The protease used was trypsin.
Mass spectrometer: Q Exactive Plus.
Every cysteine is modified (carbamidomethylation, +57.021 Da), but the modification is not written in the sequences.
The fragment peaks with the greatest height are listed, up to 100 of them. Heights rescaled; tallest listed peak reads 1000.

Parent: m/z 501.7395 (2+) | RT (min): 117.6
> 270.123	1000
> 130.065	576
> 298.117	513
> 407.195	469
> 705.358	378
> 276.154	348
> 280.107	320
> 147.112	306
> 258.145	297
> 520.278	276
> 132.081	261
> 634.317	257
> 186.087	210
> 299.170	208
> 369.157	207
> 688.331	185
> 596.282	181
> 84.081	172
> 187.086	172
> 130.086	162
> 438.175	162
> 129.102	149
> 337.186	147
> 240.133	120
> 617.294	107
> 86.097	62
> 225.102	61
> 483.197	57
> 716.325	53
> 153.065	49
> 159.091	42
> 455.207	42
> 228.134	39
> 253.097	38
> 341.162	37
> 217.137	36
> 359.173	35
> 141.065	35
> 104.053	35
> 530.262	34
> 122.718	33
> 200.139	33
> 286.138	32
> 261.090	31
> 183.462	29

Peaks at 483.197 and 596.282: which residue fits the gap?
Measured gap 113.085 versus residue mass 113.084: a match to leucine or isoleucine (L/I).

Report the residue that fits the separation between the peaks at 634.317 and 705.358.
Peak-to-peak difference 71.041; matches alanine (A), residue mass 71.037.

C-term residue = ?
Lysine, K.

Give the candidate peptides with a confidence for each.
[-17.0265]-QWANLMEK
How sure: 99%

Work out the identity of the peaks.
147.112,y1
276.154,y2
407.195,y3
520.278,y4
634.317,y5
705.358,y6
298.117,b2
369.157,b3
483.197,b4
596.282,b5
129.102,y1-H2O
130.086,y1-NH3
258.145,y2-H2O
617.294,y5-NH3
688.331,y6-NH3
280.107,b2-H2O
270.123,a2
341.162,a3
186.087,AN internal
200.139,NL-CO internal
228.134,NL internal
261.090,ME internal
299.170,ANL internal
359.173,NLM internal
84.081,imm(K-NH3)
86.097,imm(L/I)
104.053,imm(M)
159.091,imm(W)

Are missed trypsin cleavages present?
Missed sites: 0.

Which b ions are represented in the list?
b2, b3, b4 and b5.

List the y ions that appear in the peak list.
y1, y2, y3, y4, y5 and y6.

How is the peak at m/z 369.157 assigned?
m/z 369.157 is labelled b3, which refers to the first 3 residues (QWA), charge 1+.